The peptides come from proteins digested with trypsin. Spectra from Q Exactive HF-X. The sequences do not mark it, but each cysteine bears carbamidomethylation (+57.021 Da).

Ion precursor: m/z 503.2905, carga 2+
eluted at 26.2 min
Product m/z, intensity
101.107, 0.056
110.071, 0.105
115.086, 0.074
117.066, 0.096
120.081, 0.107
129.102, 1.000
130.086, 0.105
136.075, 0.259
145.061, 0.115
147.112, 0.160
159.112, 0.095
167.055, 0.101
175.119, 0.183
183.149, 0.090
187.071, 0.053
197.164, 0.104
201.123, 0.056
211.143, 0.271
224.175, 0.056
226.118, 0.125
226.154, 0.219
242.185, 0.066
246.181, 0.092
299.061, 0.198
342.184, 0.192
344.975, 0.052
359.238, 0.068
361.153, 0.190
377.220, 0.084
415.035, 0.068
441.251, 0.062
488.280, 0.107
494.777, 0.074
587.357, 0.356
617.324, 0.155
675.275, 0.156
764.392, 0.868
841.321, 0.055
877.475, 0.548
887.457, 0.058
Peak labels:
y1: 175.119
y3: 359.238
y4: 488.280
y5: 617.324
y6: 764.392
y7: 877.475
b2: 242.185
b2-H2O: 224.175
a1: 101.107
p-NH3^2+: 494.777
immonium F: 120.081
Match: KLFEELAR
Match confidence: 99%
PTMs: none | Elemental formula: C46H76N12O13 | Theoretical neutral mass: 1004.5655 Da | Error: +1.0 ppm | Bond coverage: 6 of 7 | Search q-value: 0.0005